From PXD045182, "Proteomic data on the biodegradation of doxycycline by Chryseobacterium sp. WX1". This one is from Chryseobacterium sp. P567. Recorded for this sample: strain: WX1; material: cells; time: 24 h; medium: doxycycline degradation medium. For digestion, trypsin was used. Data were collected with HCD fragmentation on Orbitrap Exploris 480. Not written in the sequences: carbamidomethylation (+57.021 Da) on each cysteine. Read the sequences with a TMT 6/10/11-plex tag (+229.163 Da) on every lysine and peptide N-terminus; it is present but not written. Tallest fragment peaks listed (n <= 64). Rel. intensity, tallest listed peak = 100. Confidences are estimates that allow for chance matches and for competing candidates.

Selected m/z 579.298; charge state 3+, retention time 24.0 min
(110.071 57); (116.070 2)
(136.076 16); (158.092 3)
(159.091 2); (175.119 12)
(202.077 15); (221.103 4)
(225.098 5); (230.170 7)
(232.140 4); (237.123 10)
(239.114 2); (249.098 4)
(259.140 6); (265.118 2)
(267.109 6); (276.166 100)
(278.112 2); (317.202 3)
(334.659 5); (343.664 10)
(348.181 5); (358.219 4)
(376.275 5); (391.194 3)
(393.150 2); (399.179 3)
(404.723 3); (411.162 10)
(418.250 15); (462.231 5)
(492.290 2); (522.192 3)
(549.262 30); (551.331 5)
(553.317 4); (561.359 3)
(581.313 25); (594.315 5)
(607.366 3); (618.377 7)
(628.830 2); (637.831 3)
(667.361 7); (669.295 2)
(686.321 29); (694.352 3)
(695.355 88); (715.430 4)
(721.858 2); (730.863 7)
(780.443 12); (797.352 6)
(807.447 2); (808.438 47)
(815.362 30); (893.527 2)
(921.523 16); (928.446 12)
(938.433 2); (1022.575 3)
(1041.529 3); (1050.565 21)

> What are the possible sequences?
STYNLLEHSADTR
Assignment confidence: confident

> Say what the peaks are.
y_2 276.166
b_4 695.355
imm H 110.071
b_5 808.438
y_5 549.262
y_7 815.362
y_6 686.321
b_3 581.313
b_7 1050.565
imm Y 136.076
b_6 921.523
b_2 418.250
y_8 928.446
a_5 780.443
y_1 175.119
y_6(2+) 343.664
internal-TY-CO 237.123
internal-HSAD 411.162
b_11(2+) 730.863
a_4 667.361
tag ion 230.170
y_7-H2O 797.352
internal-EH 267.109
y_2-NH3 259.140
y_4 462.231
internal-HS 225.098
y_6-H2O(2+) 334.659
b_8(2+) 594.315
a_3 553.317
internal-EH-H2O 249.098
y_1-NH3 158.092
a_7 1022.575
y_7-H2O(2+) 399.179
b_1 317.202
y_3 391.194
y_9 1041.529
b_9(2+) 637.831
a_6 893.527
internal-EH-CO 239.114
internal-TY 265.118
internal-YN 278.112
y_6-NH3 669.295
b_9-H2O(2+) 628.830
b_11-H2O(2+) 721.858